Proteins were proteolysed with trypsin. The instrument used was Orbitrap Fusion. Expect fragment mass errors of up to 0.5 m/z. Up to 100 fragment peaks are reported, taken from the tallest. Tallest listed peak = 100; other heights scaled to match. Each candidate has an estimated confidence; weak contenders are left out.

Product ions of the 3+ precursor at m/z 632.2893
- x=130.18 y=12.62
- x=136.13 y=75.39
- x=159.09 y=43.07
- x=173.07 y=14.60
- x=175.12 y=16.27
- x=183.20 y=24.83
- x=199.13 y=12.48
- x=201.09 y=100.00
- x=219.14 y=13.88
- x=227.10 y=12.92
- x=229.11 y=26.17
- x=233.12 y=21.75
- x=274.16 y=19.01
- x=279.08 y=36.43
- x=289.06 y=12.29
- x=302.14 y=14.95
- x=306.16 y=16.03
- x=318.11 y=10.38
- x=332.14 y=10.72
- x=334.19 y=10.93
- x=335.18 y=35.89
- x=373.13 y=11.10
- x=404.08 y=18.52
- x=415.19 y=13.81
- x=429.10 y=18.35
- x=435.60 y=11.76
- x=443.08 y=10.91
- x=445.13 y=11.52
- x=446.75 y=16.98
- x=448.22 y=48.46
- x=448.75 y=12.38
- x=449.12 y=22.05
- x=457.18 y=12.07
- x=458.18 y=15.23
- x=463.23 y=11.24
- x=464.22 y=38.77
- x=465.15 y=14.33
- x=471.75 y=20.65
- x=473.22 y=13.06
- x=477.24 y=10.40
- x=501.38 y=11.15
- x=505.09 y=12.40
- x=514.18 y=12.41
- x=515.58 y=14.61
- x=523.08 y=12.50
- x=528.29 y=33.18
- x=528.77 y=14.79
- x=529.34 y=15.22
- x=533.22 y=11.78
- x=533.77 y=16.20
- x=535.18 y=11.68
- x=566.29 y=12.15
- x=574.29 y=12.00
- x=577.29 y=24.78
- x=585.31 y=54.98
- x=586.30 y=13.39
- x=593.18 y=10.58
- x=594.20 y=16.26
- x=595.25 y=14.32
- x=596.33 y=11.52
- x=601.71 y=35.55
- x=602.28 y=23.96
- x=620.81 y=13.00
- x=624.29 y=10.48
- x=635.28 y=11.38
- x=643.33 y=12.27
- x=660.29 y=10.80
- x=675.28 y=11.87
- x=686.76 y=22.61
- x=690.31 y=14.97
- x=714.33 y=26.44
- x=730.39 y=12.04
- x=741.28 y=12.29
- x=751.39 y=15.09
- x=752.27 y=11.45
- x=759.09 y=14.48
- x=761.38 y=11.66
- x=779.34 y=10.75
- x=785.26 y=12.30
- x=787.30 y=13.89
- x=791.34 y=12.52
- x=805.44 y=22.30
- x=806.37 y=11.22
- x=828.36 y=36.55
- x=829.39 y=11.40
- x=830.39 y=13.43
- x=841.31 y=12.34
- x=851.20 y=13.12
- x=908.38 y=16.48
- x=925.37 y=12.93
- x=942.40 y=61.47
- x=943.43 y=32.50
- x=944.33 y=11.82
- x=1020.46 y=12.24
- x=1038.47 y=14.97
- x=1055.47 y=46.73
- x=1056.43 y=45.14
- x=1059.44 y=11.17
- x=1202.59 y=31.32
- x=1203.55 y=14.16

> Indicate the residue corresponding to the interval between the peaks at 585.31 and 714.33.
The two peaks differ by 129.02; this matches glutamate (E), residue mass 129.04.

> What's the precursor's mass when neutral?
Take the m/z, subtract 1.00728, multiply what remains by 3, and you get 1893.846 Da.

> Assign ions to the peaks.
a2+ (201.09); imm Y (136.13); y7+ (942.40); y4+ (585.31); y3+ (448.22); y8+ (1055.47); imm W (159.09); y6+ (828.36); y2+ (335.18); y9++ (601.71); y8++ (528.29); y7+ 13C (943.43); y9+ (1202.59); y5+ (714.33); b2+ (229.11); y7++ (471.75); y1+ (175.12); y9+ 13C (1203.55); y4+ 13C (586.30); b5-H2O+ (675.28); y6+ 13C (829.39); b7++ (477.24); y2-NH3+ (318.11)

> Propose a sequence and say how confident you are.
EVYDWFLNNEHIC(cam)R (confidence 0.99)

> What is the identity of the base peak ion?
m/z 201.09 is assigned as a2+, that is, the first 2 residues (EV), charge 1+, minus CO.

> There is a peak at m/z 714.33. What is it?
m/z 714.33 corresponds to y5+, i.e. the last 5 residues (EHICR), charge 1+.

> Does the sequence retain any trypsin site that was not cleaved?
No.